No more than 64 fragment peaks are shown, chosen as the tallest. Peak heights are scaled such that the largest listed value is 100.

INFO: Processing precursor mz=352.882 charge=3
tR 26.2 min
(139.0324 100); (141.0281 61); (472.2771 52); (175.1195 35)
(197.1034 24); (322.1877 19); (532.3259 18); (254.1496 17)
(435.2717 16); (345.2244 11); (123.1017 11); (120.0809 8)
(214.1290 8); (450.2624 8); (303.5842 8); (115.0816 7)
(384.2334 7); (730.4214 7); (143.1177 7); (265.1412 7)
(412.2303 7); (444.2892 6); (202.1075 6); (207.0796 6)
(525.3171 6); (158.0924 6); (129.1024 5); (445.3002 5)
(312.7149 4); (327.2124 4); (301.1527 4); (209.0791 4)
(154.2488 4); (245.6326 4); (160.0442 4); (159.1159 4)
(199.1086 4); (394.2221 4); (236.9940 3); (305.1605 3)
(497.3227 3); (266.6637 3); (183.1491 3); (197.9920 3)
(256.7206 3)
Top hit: IGRPTPLFR
How sure: 0.99
Also possible: nothing close
Monoisotopic mass: 1055.6240 Da
Bond coverage: 6 of 8
Protein: Tryptophan synthase beta chain 2 (trpB2, Q8U0J5)
Species: Pyrococcus furiosus
Stretches of unproven order: G2-R3, P4-T5
Fragment ions: immonium F = 120.0809; a2 = 143.1177; y1-17 = 158.0924; y1 = 175.1195; y4^2 = 266.6637; y2-17 = 305.1605; y2 = 322.1877; b3 = 327.2124; int GRPT = 412.2303; y3 = 435.2717; y8^2 = 472.2771; a5 = 497.3227; b5 = 525.3171; y4 = 532.3259; y6 = 730.4214

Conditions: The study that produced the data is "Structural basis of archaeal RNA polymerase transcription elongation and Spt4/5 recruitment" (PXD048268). The sample was taken from Pyrococcus furiosus. Structure-function study of archaeal RNA polymerase and Spt4/5 in Pyrococcus furiosus. Affinity purification-mass spectrometry compared His-tagged RNA polymerase (rpoD-tagged strain) pulldowns with a His-tag-only control strain to identify interacting proteins, four replicates each. Conditions of this sample: material: His-tag affinity eluate from cell lysate; genotype: His-tagged rpoD (RNA polymerase subunit D); treatment: pulldown bait: His-tagged RNA polymerase; time: 12 hours growth; medium: half-strength SME with yeast extract, peptone, pyruvate; setting: 95 °C, anaerobic. For digestion, trypsin was used. The peptides were measured on Q Exactive HF.